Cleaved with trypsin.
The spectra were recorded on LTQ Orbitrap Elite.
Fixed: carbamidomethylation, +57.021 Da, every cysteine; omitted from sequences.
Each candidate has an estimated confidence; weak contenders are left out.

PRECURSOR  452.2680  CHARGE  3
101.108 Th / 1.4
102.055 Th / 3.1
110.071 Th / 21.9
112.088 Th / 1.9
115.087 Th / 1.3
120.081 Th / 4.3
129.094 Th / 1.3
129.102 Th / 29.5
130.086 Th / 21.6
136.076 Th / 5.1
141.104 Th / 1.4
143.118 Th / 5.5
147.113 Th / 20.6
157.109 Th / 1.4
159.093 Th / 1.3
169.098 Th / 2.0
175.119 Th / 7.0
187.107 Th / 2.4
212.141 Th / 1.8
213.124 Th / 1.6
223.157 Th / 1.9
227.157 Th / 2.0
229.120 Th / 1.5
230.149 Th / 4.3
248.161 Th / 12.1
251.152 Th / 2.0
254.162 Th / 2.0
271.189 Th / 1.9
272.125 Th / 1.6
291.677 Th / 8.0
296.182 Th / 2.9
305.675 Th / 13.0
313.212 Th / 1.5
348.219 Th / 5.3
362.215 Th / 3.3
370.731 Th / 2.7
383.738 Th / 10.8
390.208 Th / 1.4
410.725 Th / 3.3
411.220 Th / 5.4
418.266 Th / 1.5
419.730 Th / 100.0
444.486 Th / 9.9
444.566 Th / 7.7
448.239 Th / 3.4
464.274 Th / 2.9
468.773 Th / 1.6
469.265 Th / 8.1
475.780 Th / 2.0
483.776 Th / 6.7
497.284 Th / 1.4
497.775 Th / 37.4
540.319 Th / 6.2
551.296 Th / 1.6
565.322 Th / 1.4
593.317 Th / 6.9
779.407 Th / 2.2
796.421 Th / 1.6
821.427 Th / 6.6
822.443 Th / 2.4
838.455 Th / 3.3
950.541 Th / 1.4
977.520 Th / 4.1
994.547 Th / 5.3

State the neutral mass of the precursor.
1353.782 Da. Working: subtract the proton mass 1.00728 from the m/z, then multiply by 3.

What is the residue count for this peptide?
The peptide has 12 residues.

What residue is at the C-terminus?
Lysine, K.

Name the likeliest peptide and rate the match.
RRPAEIDVGITK, very strong

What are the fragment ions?
  419.730 b7^2
  497.775 b9^2
  129.102 y1-H2O
  130.086 y1-NH3
  147.113 y1
  305.675 b5^2
  248.161 y2
  469.265 b8^2
  593.317 b5-NH3
  821.427 b7-NH3
  411.220 b7-NH3^2
  994.547 b9
  230.149 y2-H2O
  977.520 b9-NH3
  838.455 b7
  362.215 b6^2
  410.725 b7-H2O^2
  102.055 imm(E)
  296.182 b2-NH3
  464.274 b4-NH3
  169.098 internal PA
  254.162 internal RP
  112.088 imm(R-NH3)
  272.125 internal DVG
  418.266 y4
  229.120 internal ID
  313.212 b2
  141.104 internal PA-CO
  157.109 b2^2
  101.108 imm(K)